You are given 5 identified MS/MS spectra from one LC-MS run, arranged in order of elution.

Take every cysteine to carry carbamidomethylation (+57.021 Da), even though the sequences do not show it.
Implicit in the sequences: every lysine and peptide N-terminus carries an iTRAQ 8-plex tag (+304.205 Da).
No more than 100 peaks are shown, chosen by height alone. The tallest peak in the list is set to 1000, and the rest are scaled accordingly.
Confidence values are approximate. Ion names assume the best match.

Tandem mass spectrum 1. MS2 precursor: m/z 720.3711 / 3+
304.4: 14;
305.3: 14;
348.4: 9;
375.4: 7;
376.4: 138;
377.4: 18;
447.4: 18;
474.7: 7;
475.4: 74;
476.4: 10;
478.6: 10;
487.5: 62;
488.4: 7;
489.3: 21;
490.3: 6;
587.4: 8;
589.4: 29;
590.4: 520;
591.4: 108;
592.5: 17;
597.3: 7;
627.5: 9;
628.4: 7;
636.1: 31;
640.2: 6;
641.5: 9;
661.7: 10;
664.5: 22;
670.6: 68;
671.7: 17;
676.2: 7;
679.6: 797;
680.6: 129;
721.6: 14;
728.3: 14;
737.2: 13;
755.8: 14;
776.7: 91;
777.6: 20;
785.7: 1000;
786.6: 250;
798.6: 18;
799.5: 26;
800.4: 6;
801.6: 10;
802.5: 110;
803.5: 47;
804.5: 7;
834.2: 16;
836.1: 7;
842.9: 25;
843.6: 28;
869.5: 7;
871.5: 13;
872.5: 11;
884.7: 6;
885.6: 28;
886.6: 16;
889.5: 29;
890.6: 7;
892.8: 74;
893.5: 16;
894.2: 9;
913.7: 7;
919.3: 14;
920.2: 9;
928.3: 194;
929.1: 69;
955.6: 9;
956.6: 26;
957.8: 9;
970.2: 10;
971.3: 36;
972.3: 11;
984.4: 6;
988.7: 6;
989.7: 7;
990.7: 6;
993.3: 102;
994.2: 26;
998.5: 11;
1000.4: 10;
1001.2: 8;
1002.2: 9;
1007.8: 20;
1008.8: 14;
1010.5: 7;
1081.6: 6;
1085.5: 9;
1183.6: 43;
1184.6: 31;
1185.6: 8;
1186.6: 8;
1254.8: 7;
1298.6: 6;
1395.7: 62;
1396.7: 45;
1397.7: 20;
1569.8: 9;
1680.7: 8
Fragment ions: 489.3 = y4, 487.5 = y9²⁺, 636.1 = y12²⁺, 679.6 = y13²⁺, 785.7 = y15²⁺, 842.9 = y16²⁺, 892.8 = y17²⁺, 376.4 = b1, 475.4 = b2, 590.4 = b3, 802.5 = b5, 889.5 = b6, 993.3 = b17²⁺, 885.6 = y8-NH3, 956.6 = y9-NH3, 776.7 = y15-H2O²⁺, 377.4 = b1 13C, 476.4 = b2 13C, 490.3 = y4 13C, 591.4 = b3 13C, 803.5 = b5 13C, 886.6 = y8-NH3 13C, 890.6 = b6 13C, 957.8 = y9-NH3 13C
Candidate: AVDPDSPAEASGLRAQDR
Estimated confidence: secure
Next best: none
PTMs: only the fixed ones | Source protein: Na(+)/H(+) exchange regulatory cofactor NHE-RF1 (Nherf1, Q9JJ19)

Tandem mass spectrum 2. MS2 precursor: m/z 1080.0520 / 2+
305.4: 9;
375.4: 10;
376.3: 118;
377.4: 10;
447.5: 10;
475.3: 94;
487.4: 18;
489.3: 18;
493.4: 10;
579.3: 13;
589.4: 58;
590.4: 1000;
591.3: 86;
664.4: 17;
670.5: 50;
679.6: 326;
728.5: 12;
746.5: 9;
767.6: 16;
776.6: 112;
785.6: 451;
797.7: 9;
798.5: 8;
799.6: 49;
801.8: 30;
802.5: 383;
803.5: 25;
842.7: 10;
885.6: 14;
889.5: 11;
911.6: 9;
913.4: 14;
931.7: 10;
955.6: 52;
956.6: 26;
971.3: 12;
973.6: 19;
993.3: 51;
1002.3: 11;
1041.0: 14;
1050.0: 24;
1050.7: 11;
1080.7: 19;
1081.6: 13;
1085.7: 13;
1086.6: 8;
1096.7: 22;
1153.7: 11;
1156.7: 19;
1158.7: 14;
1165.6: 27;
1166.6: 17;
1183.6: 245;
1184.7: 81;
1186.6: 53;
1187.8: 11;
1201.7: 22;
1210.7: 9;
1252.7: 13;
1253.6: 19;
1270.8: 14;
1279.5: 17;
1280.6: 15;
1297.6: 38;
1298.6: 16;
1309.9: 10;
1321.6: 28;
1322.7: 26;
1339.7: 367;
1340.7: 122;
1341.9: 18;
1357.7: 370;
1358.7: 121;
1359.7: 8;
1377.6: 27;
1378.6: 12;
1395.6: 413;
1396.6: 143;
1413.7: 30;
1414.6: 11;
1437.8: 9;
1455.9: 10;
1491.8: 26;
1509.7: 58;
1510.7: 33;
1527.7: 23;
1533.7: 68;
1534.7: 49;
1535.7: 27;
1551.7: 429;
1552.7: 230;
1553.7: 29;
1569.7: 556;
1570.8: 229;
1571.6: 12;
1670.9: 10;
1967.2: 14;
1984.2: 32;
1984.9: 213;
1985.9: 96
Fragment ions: 1357.7 = y13, 679.6 = y13²⁺, 1569.7 = y15, 785.6 = y15²⁺, 376.3 = b1, 475.3 = b2, 590.4 = b3, 802.5 = b5, 1186.6 = b9, 1670.9 = b14, 1984.9 = b17, 955.6 = y9-H2O, 1339.7 = y13-H2O, 1551.7 = y15-H2O, 776.6 = y15-H2O²⁺, 377.4 = b1 13C, 591.3 = b3 13C, 803.5 = b5 13C, 1187.8 = b9 13C, 1340.7 = y13-H2O 13C, 1358.7 = y13 13C, 1570.8 = y15 13C, 1985.9 = b17 13C
Candidate: AVDPDSPAEASGLRAQDR
Estimated confidence: probable
Next best: none
PTMs: only the fixed ones | Source protein: Na(+)/H(+) exchange regulatory cofactor NHE-RF1 (Nherf1, Q9JJ19)

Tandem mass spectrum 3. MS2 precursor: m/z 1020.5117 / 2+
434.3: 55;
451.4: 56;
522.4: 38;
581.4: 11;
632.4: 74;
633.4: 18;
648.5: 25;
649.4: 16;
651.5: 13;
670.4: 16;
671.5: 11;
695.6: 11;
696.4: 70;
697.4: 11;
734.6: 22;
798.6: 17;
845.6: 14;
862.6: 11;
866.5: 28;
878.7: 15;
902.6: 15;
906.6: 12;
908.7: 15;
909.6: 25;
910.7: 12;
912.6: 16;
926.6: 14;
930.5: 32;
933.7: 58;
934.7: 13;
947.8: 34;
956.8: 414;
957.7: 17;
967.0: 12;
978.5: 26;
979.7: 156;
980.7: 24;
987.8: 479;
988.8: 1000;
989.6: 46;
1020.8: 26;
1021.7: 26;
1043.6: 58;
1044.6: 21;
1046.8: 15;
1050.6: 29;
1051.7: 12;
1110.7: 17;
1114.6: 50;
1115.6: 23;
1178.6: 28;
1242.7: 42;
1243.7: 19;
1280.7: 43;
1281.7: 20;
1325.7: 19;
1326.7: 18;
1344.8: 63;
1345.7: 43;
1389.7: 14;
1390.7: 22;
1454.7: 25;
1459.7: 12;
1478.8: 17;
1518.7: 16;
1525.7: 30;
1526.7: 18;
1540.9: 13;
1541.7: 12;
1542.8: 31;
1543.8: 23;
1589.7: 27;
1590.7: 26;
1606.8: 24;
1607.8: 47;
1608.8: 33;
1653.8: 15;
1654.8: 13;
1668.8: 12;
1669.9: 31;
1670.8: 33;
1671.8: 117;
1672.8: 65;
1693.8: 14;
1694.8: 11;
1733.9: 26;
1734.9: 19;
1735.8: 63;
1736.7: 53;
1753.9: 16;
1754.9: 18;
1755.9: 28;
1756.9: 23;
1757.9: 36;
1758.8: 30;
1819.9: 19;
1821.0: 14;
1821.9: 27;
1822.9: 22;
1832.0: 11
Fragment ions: 451.4 = y1, 522.4 = y2, 651.5 = y3, 926.6 = y5, 1344.8 = y9, 1606.8 = y11, 696.4 = b3, 930.5 = b5, 1043.6 = b6, 1114.6 = b7, 1242.7 = b8, 1389.7 = b9, 1589.7 = b11, 909.6 = y5-NH3, 979.7 = y6-H2O, 697.4 = b3 13C, 910.7 = y5-NH3 13C, 980.7 = y6-H2O 13C, 1044.6 = b6 13C, 1115.6 = b7 13C, 1243.7 = b8 13C, 1345.7 = y9 13C, 1590.7 = b11 13C
Candidate: EM[Oxidation]DSFLAQM[Oxidation]EAK
Estimated confidence: probable
Next best: none
PTMs: oxidation on M2 and oxidation on M9 | Source protein: DnaJ heat shock protein family (Hsp40) member C9 (Dnajc9, F7FIQ4)

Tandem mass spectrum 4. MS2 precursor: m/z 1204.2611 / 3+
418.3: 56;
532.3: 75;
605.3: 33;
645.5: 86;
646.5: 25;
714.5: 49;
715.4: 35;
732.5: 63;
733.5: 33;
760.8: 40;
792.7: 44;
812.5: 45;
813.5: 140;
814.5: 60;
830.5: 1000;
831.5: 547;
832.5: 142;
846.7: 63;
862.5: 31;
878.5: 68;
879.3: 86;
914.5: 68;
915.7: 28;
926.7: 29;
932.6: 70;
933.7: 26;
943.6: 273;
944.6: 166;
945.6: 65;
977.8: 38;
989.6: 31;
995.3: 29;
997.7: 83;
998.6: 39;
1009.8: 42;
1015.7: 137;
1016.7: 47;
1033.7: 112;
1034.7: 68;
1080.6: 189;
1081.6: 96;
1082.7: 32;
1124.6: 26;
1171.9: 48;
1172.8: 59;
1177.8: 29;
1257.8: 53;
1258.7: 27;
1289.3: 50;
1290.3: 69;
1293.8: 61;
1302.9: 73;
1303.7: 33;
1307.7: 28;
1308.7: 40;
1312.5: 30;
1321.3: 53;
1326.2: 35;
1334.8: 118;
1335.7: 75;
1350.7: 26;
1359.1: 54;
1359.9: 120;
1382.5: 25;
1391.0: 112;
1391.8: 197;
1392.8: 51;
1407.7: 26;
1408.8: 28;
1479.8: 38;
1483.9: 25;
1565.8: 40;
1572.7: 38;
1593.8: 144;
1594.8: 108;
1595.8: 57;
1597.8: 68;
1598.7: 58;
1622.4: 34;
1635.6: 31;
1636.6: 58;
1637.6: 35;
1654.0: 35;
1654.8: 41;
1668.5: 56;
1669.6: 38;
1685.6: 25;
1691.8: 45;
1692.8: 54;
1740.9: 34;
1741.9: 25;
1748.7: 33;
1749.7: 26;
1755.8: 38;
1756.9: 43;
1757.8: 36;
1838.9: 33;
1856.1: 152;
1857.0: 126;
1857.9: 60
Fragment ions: 830.5 = y7, 943.6 = y8, 1080.6 = y9, 1307.7 = y11, 1755.8 = y15, 878.5 = y15²⁺, 1483.9 = y26²⁺, 418.3 = b1, 645.5 = b3, 732.5 = b4, 932.6 = b6, 1033.7 = b7, 1293.8 = b9, 1593.8 = b12, 1856.1 = b14, 1334.8 = b21²⁺, 1668.5 = b27²⁺, 812.5 = y7-H2O, 714.5 = b4-H2O, 813.5 = b5-H2O, 1015.7 = b7-H2O, 1391.0 = y24²⁺ or b22²⁺, 646.5 = b3 13C, 933.7 = b6 13C, 944.6 = y8 13C, 1034.7 = b7 13C, 1081.6 = y9 13C, 1594.8 = b12 13C, 1756.9 = y15 13C, 1857.0 = b14 13C
Candidate: LNLSVTTPYNADFDGDEM[Oxidation]NLHLPQSLETR
Estimated confidence: secure
Next best: none
PTMs: oxidation on M18

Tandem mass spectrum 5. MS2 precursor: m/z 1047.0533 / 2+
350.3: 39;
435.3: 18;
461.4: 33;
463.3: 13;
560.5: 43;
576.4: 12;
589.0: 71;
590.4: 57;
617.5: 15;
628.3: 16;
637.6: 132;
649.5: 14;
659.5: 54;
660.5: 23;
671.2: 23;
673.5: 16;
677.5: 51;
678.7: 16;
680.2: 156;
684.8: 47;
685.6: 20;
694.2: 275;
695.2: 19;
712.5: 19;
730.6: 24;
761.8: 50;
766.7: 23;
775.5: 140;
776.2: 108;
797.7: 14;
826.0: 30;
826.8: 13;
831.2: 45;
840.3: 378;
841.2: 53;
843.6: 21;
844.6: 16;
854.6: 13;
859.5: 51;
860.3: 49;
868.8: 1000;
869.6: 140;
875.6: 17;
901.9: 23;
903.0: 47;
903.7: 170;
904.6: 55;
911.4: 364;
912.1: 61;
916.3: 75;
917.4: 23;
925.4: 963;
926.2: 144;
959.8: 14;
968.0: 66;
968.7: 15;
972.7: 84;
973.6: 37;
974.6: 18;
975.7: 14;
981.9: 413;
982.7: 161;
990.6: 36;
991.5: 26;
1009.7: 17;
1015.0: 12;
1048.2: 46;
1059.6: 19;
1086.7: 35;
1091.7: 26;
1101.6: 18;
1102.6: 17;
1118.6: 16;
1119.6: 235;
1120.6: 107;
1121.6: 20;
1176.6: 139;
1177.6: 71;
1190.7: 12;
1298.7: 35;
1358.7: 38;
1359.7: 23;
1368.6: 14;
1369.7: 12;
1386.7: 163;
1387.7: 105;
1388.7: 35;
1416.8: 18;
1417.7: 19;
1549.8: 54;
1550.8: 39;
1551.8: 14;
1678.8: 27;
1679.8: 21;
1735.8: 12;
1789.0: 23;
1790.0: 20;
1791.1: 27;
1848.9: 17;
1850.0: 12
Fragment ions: 461.4 = b1, 590.4 = b2, 677.5 = b3, 903.7 = b5, 990.6 = b6, 1119.6 = b7, 1176.6 = b8, 637.6 = b9²⁺, 1386.7 = b10, 694.2 = b10²⁺, 1549.8 = b11, 775.5 = b11²⁺, 1678.8 = b12, 840.3 = b12²⁺, 868.8 = b13²⁺, 925.4 = b14²⁺, 981.9 = b15²⁺, 659.5 = b3-H2O, 1091.7 = a7, 1358.7 = a10, 972.7 = b6-H2O or b15-H2O²⁺, 678.7 = b3 13C, 904.6 = b5 13C, 991.5 = b6 13C, 1120.6 = b7 13C, 1177.6 = b8 13C, 1387.7 = b10 13C, 1550.8 = b11 13C, 1679.8 = b12 13C
Candidate: RESPESEGPIYEGLIL
Estimated confidence: secure
Next best: none
PTMs: only the fixed ones | Source protein: Vacuolar protein sorting-associated protein 35 (Vps35, A0A8I6AI89)

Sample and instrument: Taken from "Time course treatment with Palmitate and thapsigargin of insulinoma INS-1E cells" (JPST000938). The sample originates from Rattus rattus. Sample details: material: INS-1E insulinoma cells; strain: INS-1E. Proteins were digested with trypsin. The mass spectrometer used was LTQ Orbitrap Velos, with CID as the fragmentation method. Fragment m/z values are accurate only to about 0.5.